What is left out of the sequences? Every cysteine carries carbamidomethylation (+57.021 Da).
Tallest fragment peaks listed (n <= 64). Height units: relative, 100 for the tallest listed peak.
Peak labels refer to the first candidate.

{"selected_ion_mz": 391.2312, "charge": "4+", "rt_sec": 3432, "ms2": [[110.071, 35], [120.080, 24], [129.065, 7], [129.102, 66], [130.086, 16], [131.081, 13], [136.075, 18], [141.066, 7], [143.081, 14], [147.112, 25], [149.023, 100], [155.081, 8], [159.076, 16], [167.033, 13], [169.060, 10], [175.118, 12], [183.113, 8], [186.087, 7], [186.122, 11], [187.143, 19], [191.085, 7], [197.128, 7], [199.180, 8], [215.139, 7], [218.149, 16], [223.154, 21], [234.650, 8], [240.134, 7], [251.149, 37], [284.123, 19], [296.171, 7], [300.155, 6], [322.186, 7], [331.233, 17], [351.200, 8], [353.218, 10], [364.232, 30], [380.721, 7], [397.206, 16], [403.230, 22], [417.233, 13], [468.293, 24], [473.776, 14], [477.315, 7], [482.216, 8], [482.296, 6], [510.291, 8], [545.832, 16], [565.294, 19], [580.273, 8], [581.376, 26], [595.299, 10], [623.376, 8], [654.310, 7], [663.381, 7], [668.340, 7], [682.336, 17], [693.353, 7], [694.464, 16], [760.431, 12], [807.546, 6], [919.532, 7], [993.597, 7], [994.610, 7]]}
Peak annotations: 147.112 (y1), 218.149 (y2), 331.233 (y3), 468.293 (y4), 234.650 (y4(2+)), 581.376 (y5), 694.464 (y6), 807.546 (y7), 993.597 (y9), 545.832 (y10(2+)), 159.076 (b2), 129.102 (y1-18), 130.086 (y1-17), 141.066 (b2-18), 131.081 (a2), 284.123 (internal PGE), 300.155 (internal GEL), 322.186 (internal HIA), 364.232 (internal LIH), 397.206 (internal PGEL), 477.315 (internal LLIH), 510.291 (internal PGELL), 623.376 (internal PGELLI), 110.071 (imm H)
Sequences that fit: {"TGQGKPGELLIHIAK": 0.99}
PTMs: none; Mass error: -2.0 ppm; Intensity explained: 43%; Neutral mass: 1560.896 Da

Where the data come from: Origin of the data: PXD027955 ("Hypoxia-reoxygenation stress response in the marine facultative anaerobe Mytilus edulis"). Organism of origin: Mytilus edulis. Sample details: material: digestive gland mitochondria; extract: phosphoprotein enrichment; treatment: hypoxia-reoxygenation (10 min anoxia, 15 min reoxygenation). Enzyme used for proteolysis: trypsin. Spectra were acquired on Q Exactive.